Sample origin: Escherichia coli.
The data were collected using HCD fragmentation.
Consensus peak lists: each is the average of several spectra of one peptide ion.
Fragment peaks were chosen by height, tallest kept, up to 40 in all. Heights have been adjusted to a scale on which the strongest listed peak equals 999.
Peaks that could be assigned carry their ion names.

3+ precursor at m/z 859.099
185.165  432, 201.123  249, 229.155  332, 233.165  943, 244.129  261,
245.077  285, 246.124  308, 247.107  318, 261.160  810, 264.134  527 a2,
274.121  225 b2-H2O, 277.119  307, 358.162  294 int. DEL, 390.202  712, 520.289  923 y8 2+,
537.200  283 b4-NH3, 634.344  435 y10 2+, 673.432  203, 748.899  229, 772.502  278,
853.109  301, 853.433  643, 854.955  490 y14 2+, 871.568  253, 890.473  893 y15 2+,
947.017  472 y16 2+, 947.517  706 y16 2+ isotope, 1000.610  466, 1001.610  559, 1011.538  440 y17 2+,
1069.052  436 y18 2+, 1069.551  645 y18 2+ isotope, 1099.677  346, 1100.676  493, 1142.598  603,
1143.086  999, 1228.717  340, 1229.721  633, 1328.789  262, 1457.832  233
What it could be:
  QYFDELANVLDIDFRYPSITR - 0.90
Modifications: none
Cleavages seen: 7 of 20
Organism: Escherichia coli
Order not fixed by the main ion series: Q1-F3, N8-D11, I12-D13, F14-R21